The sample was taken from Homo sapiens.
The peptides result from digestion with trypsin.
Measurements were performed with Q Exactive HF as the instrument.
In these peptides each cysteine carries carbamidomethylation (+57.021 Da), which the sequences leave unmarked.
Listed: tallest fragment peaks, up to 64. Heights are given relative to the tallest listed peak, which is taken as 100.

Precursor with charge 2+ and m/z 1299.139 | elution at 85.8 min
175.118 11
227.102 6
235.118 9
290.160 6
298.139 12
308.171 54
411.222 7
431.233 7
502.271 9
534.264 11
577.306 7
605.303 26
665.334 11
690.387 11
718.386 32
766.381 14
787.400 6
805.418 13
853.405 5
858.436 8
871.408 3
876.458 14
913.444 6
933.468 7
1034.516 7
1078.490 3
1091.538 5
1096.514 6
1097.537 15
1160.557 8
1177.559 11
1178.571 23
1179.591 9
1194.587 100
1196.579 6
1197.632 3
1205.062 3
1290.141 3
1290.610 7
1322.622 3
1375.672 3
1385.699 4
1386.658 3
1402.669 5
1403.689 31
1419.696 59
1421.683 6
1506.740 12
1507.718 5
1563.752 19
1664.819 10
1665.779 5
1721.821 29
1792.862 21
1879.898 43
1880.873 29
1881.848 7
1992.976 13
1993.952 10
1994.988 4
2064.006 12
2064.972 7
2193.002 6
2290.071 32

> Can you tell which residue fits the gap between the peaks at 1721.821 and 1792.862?
A difference of 71.041 is observed; it matches alanine (A), residue mass 71.037.

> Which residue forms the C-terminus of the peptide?
R, arginine.

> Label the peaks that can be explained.
y1 +R 175.118; y3 +QQ 431.233; y4 +A 502.271; y5 +Y 665.334; y6 +T 766.381; y7 +F 913.444; y9 +PS 1097.537; y10 +P 1194.587; y12 +PQ 1419.696; y13 +S 1506.740; y14 +G 1563.752; y16 +GT 1721.821; y17 +A 1792.862; y18 +S 1879.898; y19 +L 1992.976; y20 +A 2064.006; b3 +LGH 308.171; b5 +PE 534.264; b6 +A 605.303; b7 +L 718.386; b8 +S 805.418; b9 +A 876.458; b10 +G 933.468; b11 +T 1034.516; b12 +G 1091.538; b13 +S 1178.571; b15 +PQ 1403.689; y10-NH3 1177.559; y12-NH3 1402.669; b3-H2O 290.160; b8-H2O 787.400; b9-H2O 858.436; b13-H2O 1160.557; b15-NH3 1386.658; a6 577.306; a7 690.387; precursor-H2O^2 1290.141; precursor-NH3^2 1290.610; internal PE 227.102; internal HP 235.118; internal PEA 298.139; internal PEAL 411.222

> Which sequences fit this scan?
  LGHPEALSAGTGSPQPPSFTYAQQR | high

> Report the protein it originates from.
Zyxin (ZYX, Q15942), residues 296 to 320.

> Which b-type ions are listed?
b3, b5, b6, b7, b8, b9, b10, b11, b12, b13 and b15.

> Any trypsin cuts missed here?
There are none.